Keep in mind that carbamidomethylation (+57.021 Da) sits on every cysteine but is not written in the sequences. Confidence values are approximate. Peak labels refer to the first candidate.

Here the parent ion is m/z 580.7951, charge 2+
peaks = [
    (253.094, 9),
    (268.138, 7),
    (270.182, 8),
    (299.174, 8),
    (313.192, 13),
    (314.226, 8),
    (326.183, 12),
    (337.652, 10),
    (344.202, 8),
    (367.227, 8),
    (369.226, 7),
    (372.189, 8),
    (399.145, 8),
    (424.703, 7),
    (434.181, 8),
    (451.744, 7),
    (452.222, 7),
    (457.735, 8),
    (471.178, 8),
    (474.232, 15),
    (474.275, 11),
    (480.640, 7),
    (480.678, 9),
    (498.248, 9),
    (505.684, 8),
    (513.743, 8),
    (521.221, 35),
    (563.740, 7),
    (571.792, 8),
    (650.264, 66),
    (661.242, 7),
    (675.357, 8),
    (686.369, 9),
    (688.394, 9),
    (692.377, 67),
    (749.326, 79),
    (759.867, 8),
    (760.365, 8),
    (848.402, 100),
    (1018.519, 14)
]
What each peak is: internal GLV at 270.18, b4 at 313.19, y8²⁺ at 424.70, y4 at 434.18, y5 at 521.22, p-H2O²⁺ at 571.79, y6 at 650.26, y7 at 749.33, y8 at 848.40, y10 at 1018.52
Potential peptides:
  AAGLVVQ(+0.98)SDDGK | high, 99%
Modifications: deamidation on Q7 | Elemental formula: C48H81N13O20 | Monoisotopic mass: 1159.5721 Da | Matched intensity: 52% | Bond coverage: 6 of 11 | From protein: TonB-dependent outer membrane receptor (CCNA_01034, A0A0H3C8G9) | Neutral mass: 1159.576 Da

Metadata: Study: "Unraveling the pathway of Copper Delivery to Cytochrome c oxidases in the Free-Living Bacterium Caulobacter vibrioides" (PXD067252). Species of origin: Caulobacter vibrioides NA1000. Conditions of this sample: strain: NA1000; material: whole cells. Proteolytic enzyme: trypsin. Instrument for these spectra: timsTOF Pro.